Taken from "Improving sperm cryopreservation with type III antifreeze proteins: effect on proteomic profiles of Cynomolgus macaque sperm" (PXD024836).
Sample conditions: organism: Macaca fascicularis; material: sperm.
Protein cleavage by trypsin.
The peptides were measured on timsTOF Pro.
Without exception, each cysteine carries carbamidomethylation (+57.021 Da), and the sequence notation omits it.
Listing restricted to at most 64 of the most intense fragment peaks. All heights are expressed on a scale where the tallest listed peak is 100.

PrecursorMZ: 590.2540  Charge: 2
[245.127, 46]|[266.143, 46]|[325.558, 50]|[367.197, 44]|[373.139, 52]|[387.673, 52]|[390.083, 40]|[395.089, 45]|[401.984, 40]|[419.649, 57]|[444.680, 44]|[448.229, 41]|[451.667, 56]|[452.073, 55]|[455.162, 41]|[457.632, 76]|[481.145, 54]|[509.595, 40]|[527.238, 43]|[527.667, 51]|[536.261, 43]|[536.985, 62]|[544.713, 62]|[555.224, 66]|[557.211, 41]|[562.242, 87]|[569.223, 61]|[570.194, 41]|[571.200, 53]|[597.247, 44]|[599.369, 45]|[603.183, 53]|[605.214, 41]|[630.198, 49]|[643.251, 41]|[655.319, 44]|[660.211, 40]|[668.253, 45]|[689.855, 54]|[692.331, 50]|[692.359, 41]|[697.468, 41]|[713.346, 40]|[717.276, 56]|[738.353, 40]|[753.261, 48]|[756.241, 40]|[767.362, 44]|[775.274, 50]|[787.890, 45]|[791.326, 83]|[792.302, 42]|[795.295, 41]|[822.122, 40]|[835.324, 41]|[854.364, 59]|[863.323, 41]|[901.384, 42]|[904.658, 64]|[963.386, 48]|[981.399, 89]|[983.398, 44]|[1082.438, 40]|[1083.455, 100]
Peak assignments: y(6) = 692.331, y(8) = 981.399, b(6) = 717.276, y(8)-H2O = 963.386
Likeliest peptide: PTECQTGQMK
Certainty: 35%